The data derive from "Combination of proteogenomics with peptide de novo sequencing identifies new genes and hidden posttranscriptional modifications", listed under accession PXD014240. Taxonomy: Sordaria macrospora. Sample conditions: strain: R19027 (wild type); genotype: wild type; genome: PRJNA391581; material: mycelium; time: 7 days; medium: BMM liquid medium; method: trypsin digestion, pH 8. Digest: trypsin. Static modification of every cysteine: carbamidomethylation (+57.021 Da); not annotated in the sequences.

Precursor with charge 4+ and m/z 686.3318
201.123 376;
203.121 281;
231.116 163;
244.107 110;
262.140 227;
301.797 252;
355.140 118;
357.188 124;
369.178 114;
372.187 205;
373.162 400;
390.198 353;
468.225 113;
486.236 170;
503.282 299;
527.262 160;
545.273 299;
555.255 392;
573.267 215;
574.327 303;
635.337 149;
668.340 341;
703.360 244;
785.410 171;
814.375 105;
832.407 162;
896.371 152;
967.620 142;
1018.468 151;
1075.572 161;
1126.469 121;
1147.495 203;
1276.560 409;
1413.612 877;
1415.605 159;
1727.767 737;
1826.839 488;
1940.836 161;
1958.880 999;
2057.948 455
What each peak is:
- b2, 201.123
- internal-VM-CO, 203.121
- internal-VM, 231.116
- internal-GW, 244.107
- y2, 262.140
- b4-H2O, 369.178
- y3-H2O, 372.187
- y3, 390.198
- internal-IEGW, 486.236
- y4, 503.282
- a5, 545.273
- b5-H2O, 555.255
- b5, 573.267
- b6-H2O, 668.340
- y6, 703.360
- b7, 785.410
- y7, 832.407
- y9, 1018.468
- y11, 1276.560
- y12, 1413.612
- y15, 1727.767
- y16, 1826.839
- y17-NH3, 1940.836
Plausible peptides: {"SIEGWIVMVTNVHEEADEEAIQDK": "99%"}
Calculated monoisotopic mass: 2741.2854 Da
Precursor mass error: +4.6 ppm
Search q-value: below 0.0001
Protein: RRM domain-containing protein (SMACR_02945, A0A8S8ZZM1)
Position in protein: 48-71
Precursor neutral mass: 2741.298 Da
Order not shown by the fragments: S1-I2, E3-W5, I6-V7, T10-V12, A16-D17, E19-A20, D23-K24